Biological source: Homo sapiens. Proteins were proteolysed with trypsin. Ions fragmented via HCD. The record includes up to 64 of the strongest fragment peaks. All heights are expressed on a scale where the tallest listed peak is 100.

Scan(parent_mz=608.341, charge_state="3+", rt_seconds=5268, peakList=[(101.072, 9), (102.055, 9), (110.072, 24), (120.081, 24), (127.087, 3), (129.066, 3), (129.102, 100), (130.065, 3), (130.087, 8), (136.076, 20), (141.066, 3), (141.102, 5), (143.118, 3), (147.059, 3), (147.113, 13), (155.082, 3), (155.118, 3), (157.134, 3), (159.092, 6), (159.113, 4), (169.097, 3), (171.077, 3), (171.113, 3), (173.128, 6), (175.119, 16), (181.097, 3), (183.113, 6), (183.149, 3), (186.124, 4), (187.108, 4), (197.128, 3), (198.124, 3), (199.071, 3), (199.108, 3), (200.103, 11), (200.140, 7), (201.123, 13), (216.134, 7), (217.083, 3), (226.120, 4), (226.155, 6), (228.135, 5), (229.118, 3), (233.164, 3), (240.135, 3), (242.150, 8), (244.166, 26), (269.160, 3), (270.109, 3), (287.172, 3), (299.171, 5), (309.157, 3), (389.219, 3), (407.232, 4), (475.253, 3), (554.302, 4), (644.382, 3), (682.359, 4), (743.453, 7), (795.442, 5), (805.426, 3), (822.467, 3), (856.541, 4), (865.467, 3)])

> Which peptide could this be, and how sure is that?
SKAQVAKESVLQFYPK (confidence 0.99)

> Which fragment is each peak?
101.07 immonium Q, 102.06 immonium E, 120.08 immonium F, 129.10 y1-H2O+, 130.09 y1-NH3+, 136.08 immonium Y, 147.11 y1+, 198.12 b2-H2O+, 199.11 b2-NH3+, 216.13 b2+, 226.16 y2-H2O+, 244.17 y2+, 269.16 b3-H2O+, 287.17 b3+, 299.17 internal-AQV, 389.22 y3-H2O+, 407.23 y3+, 554.30 y4+, 682.36 y5+, 795.44 y6+

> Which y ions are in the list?
y1, y2, y3, y4, y5 and y6.